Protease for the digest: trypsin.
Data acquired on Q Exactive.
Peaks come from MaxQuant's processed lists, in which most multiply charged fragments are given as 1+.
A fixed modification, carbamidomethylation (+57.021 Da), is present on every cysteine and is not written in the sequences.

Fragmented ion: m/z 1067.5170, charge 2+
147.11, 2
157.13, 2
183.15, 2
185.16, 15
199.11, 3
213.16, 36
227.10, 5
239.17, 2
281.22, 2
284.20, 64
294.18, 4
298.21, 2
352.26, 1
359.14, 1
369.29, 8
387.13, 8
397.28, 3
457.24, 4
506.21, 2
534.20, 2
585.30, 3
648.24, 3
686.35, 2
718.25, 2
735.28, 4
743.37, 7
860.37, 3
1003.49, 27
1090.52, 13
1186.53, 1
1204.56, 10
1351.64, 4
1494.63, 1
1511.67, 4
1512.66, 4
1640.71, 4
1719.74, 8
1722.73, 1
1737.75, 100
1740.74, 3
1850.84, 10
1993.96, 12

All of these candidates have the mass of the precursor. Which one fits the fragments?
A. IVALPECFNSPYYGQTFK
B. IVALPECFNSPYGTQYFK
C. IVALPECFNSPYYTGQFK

Best fit: B
Matching the b and y ions to the spectrum gives 14 for A, 17 for B and 14 for C.

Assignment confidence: 99%
Explained peaks: y1 +K at 147.11; y2 +F at 294.18; y3 +Y at 457.24; y4 +Q at 585.30; y5 +T at 686.35; y6 +G at 743.37; y8 +PY at 1003.49; y9 +S at 1090.52; y10 +N at 1204.56; y11 +F at 1351.64; y12 +C at 1511.67; y13 +E at 1640.71; y14 +P at 1737.75; y15 +L at 1850.84; b2 +IV at 213.16; b3 +A at 284.20; b4 +L at 397.28; y12-17 at 1494.63; y14-18 at 1719.74; y14-18^2+ at 860.37; a2 at 185.16; a4 at 369.29; int PE-28 at 199.11; int PE at 227.10; int PEC at 387.13; int PECF at 534.20; int PECFN at 648.24; int PECFNS at 735.28